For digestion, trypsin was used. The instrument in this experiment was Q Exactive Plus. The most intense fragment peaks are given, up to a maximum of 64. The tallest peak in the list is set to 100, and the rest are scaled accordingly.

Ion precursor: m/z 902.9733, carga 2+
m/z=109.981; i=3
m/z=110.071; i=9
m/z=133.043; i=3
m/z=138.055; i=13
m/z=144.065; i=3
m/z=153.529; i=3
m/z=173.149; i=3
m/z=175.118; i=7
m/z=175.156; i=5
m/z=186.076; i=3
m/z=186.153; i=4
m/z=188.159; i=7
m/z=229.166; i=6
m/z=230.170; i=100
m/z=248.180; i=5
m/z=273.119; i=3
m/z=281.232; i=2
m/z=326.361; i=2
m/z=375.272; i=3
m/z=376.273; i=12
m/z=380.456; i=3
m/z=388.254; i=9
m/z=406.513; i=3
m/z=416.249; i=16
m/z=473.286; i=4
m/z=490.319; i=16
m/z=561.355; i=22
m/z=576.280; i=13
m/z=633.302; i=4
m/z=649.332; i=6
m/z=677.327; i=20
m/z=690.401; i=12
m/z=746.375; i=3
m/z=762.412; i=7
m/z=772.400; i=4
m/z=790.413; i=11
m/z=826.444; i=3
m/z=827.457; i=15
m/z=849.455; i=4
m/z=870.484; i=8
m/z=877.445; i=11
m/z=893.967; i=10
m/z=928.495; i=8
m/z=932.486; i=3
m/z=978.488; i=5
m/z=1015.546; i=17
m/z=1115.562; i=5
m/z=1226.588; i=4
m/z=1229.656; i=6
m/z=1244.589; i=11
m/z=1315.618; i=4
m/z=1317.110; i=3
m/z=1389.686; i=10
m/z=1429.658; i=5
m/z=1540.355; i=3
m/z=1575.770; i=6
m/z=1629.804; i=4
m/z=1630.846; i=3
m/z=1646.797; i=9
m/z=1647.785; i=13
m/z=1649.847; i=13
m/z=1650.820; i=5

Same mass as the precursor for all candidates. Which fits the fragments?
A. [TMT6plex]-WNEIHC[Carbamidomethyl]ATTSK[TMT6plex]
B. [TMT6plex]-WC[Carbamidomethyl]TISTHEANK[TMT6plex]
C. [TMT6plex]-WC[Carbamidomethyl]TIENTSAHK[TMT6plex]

B

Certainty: 99%
Matched peaks:
376.273 → y1
490.319 → y2
561.355 → y3
690.401 → y4
827.457 → y5
928.495 → y6
1015.546 → y7
1229.656 → y9
1389.686 → y10
416.249 → b1
576.280 → b2
677.327 → b3
790.413 → b4
877.445 → b5
978.488 → b6
1115.562 → b7
1244.589 → b8
1315.618 → b9
1429.658 → b10
473.286 → y2-NH3
772.400 → b4-H2O
1226.588 → b8-H2O
388.254 → a1
649.332 → a3
762.412 → a4
893.967 → p-H2O²⁺
110.071 → immonium H
133.043 → immonium C(cam)
230.170 → intact tag